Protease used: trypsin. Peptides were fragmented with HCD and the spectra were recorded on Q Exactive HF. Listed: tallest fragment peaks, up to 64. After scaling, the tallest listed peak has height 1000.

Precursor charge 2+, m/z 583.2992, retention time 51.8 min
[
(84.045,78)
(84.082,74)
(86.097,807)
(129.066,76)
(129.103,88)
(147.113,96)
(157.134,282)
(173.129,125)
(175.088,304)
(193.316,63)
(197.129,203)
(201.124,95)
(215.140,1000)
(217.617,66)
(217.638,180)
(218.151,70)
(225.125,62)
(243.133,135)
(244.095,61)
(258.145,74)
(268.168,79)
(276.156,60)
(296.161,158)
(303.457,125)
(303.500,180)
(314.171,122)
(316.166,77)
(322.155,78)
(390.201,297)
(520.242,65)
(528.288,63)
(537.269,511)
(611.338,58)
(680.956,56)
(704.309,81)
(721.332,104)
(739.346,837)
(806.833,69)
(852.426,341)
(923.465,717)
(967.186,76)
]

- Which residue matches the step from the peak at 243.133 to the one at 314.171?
  For a gap of 71.038, the match is alanine (A), with residue mass 71.037.

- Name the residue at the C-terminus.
  K, that is, lysine.

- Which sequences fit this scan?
  EIALW(+15.99)FNEK - 90%

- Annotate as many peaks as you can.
  84.045 E-H2O immonium, 84.082 K-NH3 immonium, 86.097 L/I immonium, 129.103 y1-H2O, 147.113 y1, 215.140 a2, 225.125 b2-H2O, 243.133 b2, 244.095 int(NE), 258.145 y2-H2O, 276.156 y2, 296.161 b3-H2O, 314.171 b3, 316.166 int(LW(+15.99)), 390.201 y3, 520.242 y4-NH3, 537.269 y4, 721.332 y5-H2O, 739.346 y5, 852.426 y6, 923.465 y7

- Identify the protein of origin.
  Nucleoside diphosphate kinase (awd, P08879), residues 130 to 138.

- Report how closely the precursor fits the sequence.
  m/z (calc) = 583.2980; error = +2.0 ppm.

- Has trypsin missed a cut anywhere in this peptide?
  The peptide contains none.

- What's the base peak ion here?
  The ion a2 accounts for m/z 215.140: the first 2 residues (EI), charge 1+, minus CO.